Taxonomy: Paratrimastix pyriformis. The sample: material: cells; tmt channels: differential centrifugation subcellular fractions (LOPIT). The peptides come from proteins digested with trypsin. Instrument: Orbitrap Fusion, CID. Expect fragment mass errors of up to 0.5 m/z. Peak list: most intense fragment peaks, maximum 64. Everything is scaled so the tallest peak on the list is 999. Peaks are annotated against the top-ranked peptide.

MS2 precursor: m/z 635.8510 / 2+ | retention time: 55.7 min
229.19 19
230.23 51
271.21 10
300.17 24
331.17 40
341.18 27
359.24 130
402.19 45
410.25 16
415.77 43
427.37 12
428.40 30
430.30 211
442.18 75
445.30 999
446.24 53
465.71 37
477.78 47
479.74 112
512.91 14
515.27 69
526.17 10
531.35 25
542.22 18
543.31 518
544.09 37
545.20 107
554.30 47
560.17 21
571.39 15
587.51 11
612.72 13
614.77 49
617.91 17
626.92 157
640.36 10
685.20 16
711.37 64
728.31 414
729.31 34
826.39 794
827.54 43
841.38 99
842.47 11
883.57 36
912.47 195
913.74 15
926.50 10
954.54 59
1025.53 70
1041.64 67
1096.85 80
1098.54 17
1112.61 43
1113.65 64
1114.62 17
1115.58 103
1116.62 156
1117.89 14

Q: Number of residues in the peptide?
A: Peptide length = 11 residues.

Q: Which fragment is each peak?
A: 445.30 [y5], 826.39 [b6], 543.31 [b3], 728.31 [y8], 430.30 [b2], 912.47 [y10], 626.92 [precursor-H2O++], 359.24 [b1], 841.38 [y9], 1025.53 [b9], 515.27 [a3], 954.54 [b8], 446.24 [y5 isotope], 402.19 [a2], 827.54 [b6 isotope], 331.17 [a1], 883.57 [b7], 729.31 [y8 isotope], 300.17 [y3-NH3], 560.17 [y6], 842.47 [y9 isotope]

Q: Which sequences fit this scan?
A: (tmt)-EALPADGAAAR [99%]

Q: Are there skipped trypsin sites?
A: Missed cleavages: none.

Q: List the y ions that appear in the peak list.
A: y5, y6, y8, y9 and y10.